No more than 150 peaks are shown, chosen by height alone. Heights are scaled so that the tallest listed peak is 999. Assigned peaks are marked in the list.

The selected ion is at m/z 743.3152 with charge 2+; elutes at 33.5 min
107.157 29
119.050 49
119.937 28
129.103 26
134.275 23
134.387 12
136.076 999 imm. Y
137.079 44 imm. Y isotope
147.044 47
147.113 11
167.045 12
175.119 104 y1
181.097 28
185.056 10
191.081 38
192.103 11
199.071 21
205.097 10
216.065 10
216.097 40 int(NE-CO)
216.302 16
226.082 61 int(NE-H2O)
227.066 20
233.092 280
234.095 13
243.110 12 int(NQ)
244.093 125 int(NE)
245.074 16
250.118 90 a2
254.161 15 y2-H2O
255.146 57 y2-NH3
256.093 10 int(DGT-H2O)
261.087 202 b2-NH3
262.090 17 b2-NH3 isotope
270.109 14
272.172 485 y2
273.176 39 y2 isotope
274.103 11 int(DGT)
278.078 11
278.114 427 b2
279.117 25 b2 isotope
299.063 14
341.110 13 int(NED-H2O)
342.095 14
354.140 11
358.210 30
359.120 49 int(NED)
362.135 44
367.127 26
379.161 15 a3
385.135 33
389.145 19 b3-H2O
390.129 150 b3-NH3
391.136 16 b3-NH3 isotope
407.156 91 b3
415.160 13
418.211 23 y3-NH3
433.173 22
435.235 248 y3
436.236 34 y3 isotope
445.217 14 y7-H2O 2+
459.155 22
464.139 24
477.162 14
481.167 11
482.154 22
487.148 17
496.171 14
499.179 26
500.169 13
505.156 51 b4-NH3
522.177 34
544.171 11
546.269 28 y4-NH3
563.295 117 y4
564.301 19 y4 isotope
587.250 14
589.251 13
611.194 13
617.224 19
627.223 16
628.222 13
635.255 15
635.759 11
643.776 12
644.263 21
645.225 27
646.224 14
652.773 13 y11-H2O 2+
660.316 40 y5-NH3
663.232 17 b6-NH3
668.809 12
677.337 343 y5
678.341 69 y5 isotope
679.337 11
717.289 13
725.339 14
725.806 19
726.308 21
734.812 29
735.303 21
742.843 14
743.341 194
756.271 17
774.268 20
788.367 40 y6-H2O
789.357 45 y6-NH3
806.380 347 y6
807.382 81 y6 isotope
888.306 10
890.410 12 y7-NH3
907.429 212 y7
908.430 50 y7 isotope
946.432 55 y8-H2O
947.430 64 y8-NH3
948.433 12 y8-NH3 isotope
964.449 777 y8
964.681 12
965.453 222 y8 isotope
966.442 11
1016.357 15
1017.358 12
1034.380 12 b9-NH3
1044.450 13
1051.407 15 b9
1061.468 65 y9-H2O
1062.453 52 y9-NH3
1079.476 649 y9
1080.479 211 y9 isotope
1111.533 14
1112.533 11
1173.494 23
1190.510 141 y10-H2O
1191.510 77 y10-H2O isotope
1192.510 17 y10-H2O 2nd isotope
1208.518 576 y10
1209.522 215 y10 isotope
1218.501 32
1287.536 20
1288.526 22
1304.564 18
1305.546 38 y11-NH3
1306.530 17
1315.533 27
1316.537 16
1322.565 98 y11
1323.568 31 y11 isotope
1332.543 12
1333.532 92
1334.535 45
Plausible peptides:
- YNEDGTENQYPR [high]
Modifications: none | Theoretical neutral mass: 1484.6168 Da | Error: -0.6 ppm | Explained intensity: 79% | Bond coverage: 11 of 11 | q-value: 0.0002 | Source protein: TonB-dependent receptor, plug (PBR_0517, D8DT23) | Residues: 64-75 | Organism: Segatella baroniae | Measured neutral mass: 1484.616 Da | Residues whose order the peaks leave open: none

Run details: The sample was prepared from Segatella baroniae B14. Sample details: strain: B14; material: cells; medium: M2-B. Protease used: trypsin. Spectra from Q Exactive HF, fragmentation method HCD.